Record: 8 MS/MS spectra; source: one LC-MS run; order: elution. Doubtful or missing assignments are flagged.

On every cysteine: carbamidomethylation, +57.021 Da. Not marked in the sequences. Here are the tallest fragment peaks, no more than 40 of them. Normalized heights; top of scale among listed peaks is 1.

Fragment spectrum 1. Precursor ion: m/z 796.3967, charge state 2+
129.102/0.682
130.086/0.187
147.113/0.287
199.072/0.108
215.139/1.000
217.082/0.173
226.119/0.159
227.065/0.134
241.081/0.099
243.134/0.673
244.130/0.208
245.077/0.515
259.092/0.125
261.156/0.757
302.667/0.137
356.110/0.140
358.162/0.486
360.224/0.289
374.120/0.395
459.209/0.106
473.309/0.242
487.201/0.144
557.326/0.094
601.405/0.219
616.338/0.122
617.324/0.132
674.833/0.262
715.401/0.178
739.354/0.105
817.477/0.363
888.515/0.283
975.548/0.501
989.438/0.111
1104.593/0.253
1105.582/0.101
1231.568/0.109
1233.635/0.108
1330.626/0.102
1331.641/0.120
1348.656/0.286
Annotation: y(1)-H2O 129.102; y(1)-NH3 130.086; y(1) 147.113; int. ES-H2O 199.072; a(2) 215.139; int. ES 217.082; int. ED-H2O 227.065; int. EE-H2O 241.081; b(2) 243.134; y(2)-NH3 244.130; int. ED 245.077; int. EE 259.092; y(2) 261.156; int. EDE-H2O 356.110; b(3) 358.162; y(3) 360.224; int. EDE 374.120; a(4) 459.209; y(4) 473.309; b(4) 487.201; y(5) 601.405; y(11)²⁺ 617.324; y(12)²⁺ 674.833; y(13)²⁺ 739.354; y(7) 817.477; y(8) 888.515; y(9) 975.548; y(10) 1104.593; b(11) 1231.568; y(11) 1233.635; b(12) 1330.626; y(12)-NH3 1331.641; y(12) 1348.656
Best match: LEDEESASEKLVNK isolated at M+1 (near certain)
Theoretical neutral mass: 1589.7784 Da
Protein: Hypothetical transcript (EmuJ_000097300, A0A087VYE7)

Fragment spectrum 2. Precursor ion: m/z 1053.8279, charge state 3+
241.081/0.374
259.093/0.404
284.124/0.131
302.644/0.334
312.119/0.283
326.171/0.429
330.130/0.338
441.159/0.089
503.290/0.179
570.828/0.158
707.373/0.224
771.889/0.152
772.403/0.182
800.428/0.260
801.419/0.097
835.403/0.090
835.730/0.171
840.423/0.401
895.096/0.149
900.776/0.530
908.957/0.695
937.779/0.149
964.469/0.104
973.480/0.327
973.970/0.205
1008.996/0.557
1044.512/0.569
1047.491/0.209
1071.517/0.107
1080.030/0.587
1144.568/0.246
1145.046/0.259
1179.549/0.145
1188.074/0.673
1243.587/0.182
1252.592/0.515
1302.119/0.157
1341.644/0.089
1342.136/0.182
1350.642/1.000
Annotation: int. EE-H2O 241.081; int. EE 259.093; b(3)-H2O 312.119; int. EPV 326.171; b(3) 330.130; b(4)-H2O 441.159; y(4) 503.290; y(10)²⁺ 570.828; y(13)²⁺ 707.373; y(14)²⁺ 771.889; y(7) 800.428; y(15)²⁺ 840.423; y(16)²⁺ 908.957; y(17)-H2O²⁺ 964.469; y(17)²⁺ 973.480; y(18)²⁺ 1008.996; y(19)²⁺ 1044.512; precursor-H2O³⁺ 1047.491; y(20)-NH3²⁺ 1071.517; y(20)²⁺ 1080.030; y(21)²⁺ 1144.568; y(22)-NH3²⁺ 1179.549; y(22)²⁺ 1188.074; y(23)-H2O²⁺ 1243.587; y(23)²⁺ 1252.592; y(24)²⁺ 1302.119; y(25)-H2O²⁺ 1341.644; y(25)-NH3²⁺ 1342.136; y(25)²⁺ 1350.642
Best match: EAEEPVESEAAAEHHESGEAIRPAEVTQR isolated at M+1 (very likely)
Theoretical neutral mass: 3157.4548 Da
Protein: Expressed conserved protein (EmuJ_000412500, A0A068Y422)

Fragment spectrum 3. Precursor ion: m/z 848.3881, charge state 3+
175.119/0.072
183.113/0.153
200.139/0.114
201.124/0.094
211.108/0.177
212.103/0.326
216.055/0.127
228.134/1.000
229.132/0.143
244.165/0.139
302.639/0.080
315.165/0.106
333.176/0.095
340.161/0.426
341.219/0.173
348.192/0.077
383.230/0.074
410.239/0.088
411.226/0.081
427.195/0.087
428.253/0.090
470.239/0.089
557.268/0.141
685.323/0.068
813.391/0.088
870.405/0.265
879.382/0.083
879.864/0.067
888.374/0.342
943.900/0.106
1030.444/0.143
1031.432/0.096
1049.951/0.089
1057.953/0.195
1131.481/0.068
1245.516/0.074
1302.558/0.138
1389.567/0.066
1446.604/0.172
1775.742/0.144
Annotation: int. LS-H2O 183.113; a(2) 200.139; int. LS 201.124; b(2)-NH3 211.108; int. PN 212.103; b(2) 228.134; y(3)-H2O 315.165; y(3) 333.176; int. PNQ 340.161; b(3) 341.219; b(4)-H2O 410.239; b(4)-NH3 411.226; y(9)-NH3²⁺ 427.195; b(4) 428.253; y(4) 470.239; y(5) 557.268; y(6) 685.323; y(8) 813.391; y(9) 870.405; y(19)-H2O²⁺ 879.382; y(19)-NH3²⁺ 879.864; y(19)²⁺ 888.374; y(20)-NH3²⁺ 943.900; y(10) 1030.444; y(22)²⁺ 1057.953; y(11) 1131.481; y(13) 1245.516; y(14) 1302.558; y(15) 1389.567; y(16) 1446.604; y(19) 1775.742
Best match: LNLSPNQPTMGSGGGTCGGAQSHADK isolated at M+1 (near certain)
Theoretical neutral mass: 2541.1336 Da
Protein: protein disulfide-isomerase (EmuJ_001002700, A0A068YG56)

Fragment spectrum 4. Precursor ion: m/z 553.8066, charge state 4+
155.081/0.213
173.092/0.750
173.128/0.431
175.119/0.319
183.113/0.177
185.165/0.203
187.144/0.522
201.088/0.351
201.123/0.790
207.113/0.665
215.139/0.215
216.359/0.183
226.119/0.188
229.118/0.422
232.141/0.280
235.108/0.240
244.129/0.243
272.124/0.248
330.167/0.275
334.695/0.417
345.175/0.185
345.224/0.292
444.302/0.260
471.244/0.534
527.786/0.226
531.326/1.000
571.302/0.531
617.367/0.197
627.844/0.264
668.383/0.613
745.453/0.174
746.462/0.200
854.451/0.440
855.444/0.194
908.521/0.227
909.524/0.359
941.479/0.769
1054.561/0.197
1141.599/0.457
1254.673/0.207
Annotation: b(2)-H2O 155.081; b(2) 173.092; int. IS-CO 173.128; y(1) 175.119; int. IS-H2O 183.113; int. TL-CO 187.144; int. IS 201.123; int. TL 215.139; int. LD 229.118; y(2) 232.141; int. DK 244.129; int. TLD 330.167; y(6)²⁺ 334.695; int. TDK 345.175; y(3) 345.224; y(9)²⁺ 471.244; y(10)²⁺ 527.786; y(5) 531.326; y(11)²⁺ 571.302; y(12)²⁺ 627.844; y(6) 668.383; y(8) 854.451; y(9) 941.479; y(10) 1054.561; y(11) 1141.599; y(12) 1254.673
Best match: ATLDLTDKVISLSGEHSVIGR isolated at M+1 (near certain)
Theoretical neutral mass: 2210.1907 Da
Protein: Superoxide dismutase [Cu-Zn] (A0A068Y2L5)

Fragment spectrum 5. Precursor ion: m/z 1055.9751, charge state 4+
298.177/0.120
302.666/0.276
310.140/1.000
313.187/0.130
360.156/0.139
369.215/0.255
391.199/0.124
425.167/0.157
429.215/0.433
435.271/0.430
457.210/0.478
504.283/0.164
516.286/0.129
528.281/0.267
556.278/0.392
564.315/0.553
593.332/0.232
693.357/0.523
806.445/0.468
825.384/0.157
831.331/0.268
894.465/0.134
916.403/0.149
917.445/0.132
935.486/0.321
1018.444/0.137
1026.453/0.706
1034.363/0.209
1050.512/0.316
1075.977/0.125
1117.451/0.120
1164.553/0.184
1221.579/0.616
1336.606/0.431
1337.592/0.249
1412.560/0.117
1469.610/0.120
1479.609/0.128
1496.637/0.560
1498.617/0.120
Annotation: int. LPS 298.177; int. DPP 310.140; int. SKP 313.187; int. PDF 360.156; int. PSIA 369.215; int. DPPD 425.167; y(3) 435.271; int. PPDF 457.210; int. PSIAF 516.286; int. PPDFV 556.278; y(4) 564.315; b(6)-NH3 593.332; y(5) 693.357; y(6) 806.445; y(7) 935.486; y(17)²⁺ 1026.453; y(8) 1050.512; b(19)-H2O²⁺ 1075.977; y(9) 1164.553; y(10) 1221.579; y(11) 1336.606; y(12)-NH3 1479.609; y(12) 1496.637
Best match: QLPSIAFYSKPNDDENAYDPPDFVCDGNDELEEFLR isolated at M+1 (likely)

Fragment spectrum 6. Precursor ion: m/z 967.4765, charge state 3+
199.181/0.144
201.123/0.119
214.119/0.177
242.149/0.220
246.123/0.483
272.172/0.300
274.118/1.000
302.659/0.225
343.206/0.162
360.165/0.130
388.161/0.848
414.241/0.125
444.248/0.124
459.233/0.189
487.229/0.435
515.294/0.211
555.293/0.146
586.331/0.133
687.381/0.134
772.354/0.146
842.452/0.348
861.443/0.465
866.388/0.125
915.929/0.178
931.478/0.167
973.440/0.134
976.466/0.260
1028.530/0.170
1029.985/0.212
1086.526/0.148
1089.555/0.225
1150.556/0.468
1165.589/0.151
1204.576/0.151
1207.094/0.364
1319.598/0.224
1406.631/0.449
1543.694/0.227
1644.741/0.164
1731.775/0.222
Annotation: int. NV 214.119; int. LGA 242.149; a(2) 246.123; y(2) 272.172; b(2) 274.118; y(3) 343.206; a(3) 360.165; b(3) 388.161; y(4) 414.241; a(4) 459.233; b(4) 487.229; y(5) 515.294; y(6) 586.331; y(7) 687.381; y(15)²⁺ 772.354; y(9) 861.443; y(17)²⁺ 866.388; y(18)²⁺ 915.929; y(19)²⁺ 973.440; y(10) 976.466; y(20)²⁺ 1029.985; y(21)²⁺ 1086.526; y(11) 1089.555; y(23)²⁺ 1150.556; y(12) 1204.576; y(24)²⁺ 1207.094; y(13) 1319.598; y(14) 1406.631; y(15) 1543.694; y(16) 1644.741; y(17) 1731.775
Best match: SWNVLGALLDVSTHSDDLDSSTATAAPR isolated at M+1 (near certain)
Theoretical neutral mass: 2898.3995 Da
Protein: Fat inducing protein 1 (EmuJ_000497900, A0A068XZP3)

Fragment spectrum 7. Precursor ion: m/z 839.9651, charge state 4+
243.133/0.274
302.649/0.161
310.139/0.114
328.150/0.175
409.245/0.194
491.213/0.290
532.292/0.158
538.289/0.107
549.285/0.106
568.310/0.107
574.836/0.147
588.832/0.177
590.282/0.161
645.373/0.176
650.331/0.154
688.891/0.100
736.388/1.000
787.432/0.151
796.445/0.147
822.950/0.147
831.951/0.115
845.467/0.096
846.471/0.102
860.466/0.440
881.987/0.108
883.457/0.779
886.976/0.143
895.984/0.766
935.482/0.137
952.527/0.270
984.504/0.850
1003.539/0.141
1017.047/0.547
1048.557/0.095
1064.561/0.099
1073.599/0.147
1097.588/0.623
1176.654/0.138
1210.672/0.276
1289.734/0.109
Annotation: int. IE 243.133; int. PTE-H2O 310.139; int. PTE 328.150; y(3) 409.245; int. PTEY 491.213; b(10)²⁺ 532.292; y(4) 538.289; b(11)²⁺ 588.832; int. PTEYV 590.282; b(12)²⁺ 645.373; b(13)²⁺ 688.891; y(6) 736.388; b(17)-H2O²⁺ 822.950; b(17)²⁺ 831.951; b(18)²⁺ 860.466; y(7) 883.457; b(19)-H2O²⁺ 886.976; b(19)²⁺ 895.984; b(20)²⁺ 952.527; y(8) 984.504; b(21)²⁺ 1017.047; b(22)²⁺ 1073.599; y(9) 1097.588; b(11) 1176.654; y(10) 1210.672; b(12) 1289.734
Best match: KLPVQHTAMGILSGGTAGAIEILITFPTEYVK isolated at M+1 (near certain)
Theoretical neutral mass: 3354.8261 Da
Protein: Citrate transport protein (EmuJ_000902600, A0A068YA31)

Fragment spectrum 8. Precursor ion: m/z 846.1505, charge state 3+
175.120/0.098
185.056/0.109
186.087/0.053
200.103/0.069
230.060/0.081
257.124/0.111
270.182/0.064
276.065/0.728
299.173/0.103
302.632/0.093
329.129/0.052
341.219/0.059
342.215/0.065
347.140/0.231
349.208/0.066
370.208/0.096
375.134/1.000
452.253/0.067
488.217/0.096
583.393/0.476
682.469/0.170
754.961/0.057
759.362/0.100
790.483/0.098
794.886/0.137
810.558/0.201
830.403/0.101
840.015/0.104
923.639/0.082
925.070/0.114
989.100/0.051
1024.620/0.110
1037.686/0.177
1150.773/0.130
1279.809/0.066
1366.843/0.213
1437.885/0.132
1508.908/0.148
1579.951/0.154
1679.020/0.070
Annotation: y(1) 175.120; int. QG 186.087; int. AQ 200.103; int. AQG 257.124; int. GIV 270.182; b(2) 276.065; int. QGI 299.173; int. LNI 341.219; a(3) 347.140; int. IAQG 370.208; b(3) 375.134; b(4) 488.217; y(5) 583.393; y(6) 682.469; y(14)²⁺ 754.961; y(15)²⁺ 790.483; y(7) 810.558; y(16)²⁺ 840.015; y(8) 923.639; y(18)²⁺ 925.070; y(19)²⁺ 989.100; y(20)²⁺ 1024.620; y(9) 1037.686; y(10) 1150.773; y(11) 1279.809; y(12) 1366.843; y(13) 1437.885; y(14) 1508.908; y(15) 1579.951; y(16) 1679.020
Best match: CDVIAQGIVAAASELNIKVPLVVR isolated at M+1 (near certain)
Theoretical neutral mass: 2534.4254 Da
Protein: Succinate--CoA ligase [ADP-forming] subunit beta, mitochondrial (EmuJ_000519200, A0A068XZR5)

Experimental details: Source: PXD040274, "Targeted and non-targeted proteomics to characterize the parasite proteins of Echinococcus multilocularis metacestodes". Sample source (organism): Echinococcus multilocularis. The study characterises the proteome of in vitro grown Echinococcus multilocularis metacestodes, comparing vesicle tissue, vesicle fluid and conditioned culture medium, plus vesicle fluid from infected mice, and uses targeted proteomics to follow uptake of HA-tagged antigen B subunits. Vesicle tissue lysed in 8 M urea, reduced, alkylated, short SDS-PAGE, lane cut into five slices, in-gel trypsin digestion; nanoLC C18 40-min gradient on Q Exactive, data-dependent top-10 label-free acquisition. Recorded for this sample: material: metacestode vesicle tissue; method: nanoLC C18, Q Exactive, data-dependent label-free. Peptides were generated by digestion with trypsin. The experiment used HCD for fragmentation.